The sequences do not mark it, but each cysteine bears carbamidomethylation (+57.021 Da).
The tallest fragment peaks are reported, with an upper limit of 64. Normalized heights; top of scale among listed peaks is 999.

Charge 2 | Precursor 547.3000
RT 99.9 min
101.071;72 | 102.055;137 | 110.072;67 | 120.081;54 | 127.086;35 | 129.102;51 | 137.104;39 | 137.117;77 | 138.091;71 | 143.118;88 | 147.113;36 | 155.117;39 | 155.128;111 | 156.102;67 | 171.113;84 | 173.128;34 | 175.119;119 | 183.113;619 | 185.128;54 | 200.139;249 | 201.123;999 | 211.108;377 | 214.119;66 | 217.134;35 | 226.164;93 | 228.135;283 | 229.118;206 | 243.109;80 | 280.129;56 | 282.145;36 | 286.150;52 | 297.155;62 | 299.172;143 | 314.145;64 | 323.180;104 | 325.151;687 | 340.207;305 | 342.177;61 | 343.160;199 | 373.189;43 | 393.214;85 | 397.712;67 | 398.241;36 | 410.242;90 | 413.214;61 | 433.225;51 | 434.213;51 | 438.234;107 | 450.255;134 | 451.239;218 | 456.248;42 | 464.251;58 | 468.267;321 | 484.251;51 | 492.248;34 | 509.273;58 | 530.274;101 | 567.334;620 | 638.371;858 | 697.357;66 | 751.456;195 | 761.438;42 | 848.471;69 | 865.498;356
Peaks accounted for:
175.12  y1 +R
751.46  y6
865.50  y7 +N
848.47  y7-17
373.19  b7-18^2+
451.24  b8-18^2+
110.07  Imm-H
Rank 1: (+43.01)-NANLAVHRR, uncertain
Neutral mass: 1092.585 Da

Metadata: Material from Homo sapiens was analysed. The sample: material: formalin-fixed paraffin-embedded tumor tissue; clinical group: diffuse large B-cell lymphoma; mixed: patient tumor and super-SILAC cell line standard; extract: tryptic peptides, strong anion exchange fractionation. The peptides result from digestion with trypsin. The peptide ions were fragmented by HCD.